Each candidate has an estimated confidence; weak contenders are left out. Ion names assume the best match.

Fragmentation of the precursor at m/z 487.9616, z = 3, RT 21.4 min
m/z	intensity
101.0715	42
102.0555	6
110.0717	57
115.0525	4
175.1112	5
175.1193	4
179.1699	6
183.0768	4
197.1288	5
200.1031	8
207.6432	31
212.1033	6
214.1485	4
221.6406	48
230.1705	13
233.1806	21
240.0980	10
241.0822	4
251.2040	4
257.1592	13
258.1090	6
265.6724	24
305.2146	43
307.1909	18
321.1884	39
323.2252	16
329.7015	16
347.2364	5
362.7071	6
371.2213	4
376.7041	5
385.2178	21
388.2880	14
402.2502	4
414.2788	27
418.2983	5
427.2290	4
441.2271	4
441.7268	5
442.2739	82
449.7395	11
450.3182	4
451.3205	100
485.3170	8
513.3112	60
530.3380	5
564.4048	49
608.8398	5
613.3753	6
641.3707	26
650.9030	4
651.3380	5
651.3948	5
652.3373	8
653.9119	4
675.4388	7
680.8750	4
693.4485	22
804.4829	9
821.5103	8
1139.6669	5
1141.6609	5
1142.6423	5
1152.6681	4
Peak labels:
- 101.0715: imm. Q
- 102.0555: imm. E
- 110.0717: imm. H
- 200.1031: internal AQ
- 221.6406: b1 2+
- 240.0980: internal QE-H2O
- 257.1592: b2 2+
- 258.1090: internal QE
- 305.2146: whole tag
- 321.1884: b3 2+
- 376.7041: b4-NH3 2+
- 385.2178: b4 2+
- 402.2502: y4-H2O 2+
- 414.2788: a1
- 441.2271: b5-NH3 2+
- 442.2739: b1
- 449.7395: b5 2+
- 451.3205: y1
- 485.3170: a2
- 513.3112: b2
- 564.4048: y2
- 613.3753: a3
- 641.3707: b3
- 675.4388: y3-H2O
- 693.4485: y3
- 804.4829: y4-NH3
- 821.5103: y4
First choice: [TMTpro]-HAQQELK[TMTpro]
Assignment confidence: very strong
Modified residues: a TMTpro tag on the N-terminus and a TMTpro tag on K7; Monoisotopic mass: 1460.8597 Da; Matched intensity: 71%; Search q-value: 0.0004; Protein: Structural maintenance of chromosomes protein 2 (SMC2, O95347); Residues: 425-431; Order not shown by the fragments: none

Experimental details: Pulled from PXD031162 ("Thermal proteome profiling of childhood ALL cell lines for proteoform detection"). In terms of species, the sample is from Homo sapiens. Recorded for this sample: material: cells; health: childhood B cell precursor acute lymphoblastic leukemia; extract: soluble protein after heat treatment; fraction: 55. Cleavage enzyme: trypsin. Instrument: Q Exactive HF; fragmentation: HCD.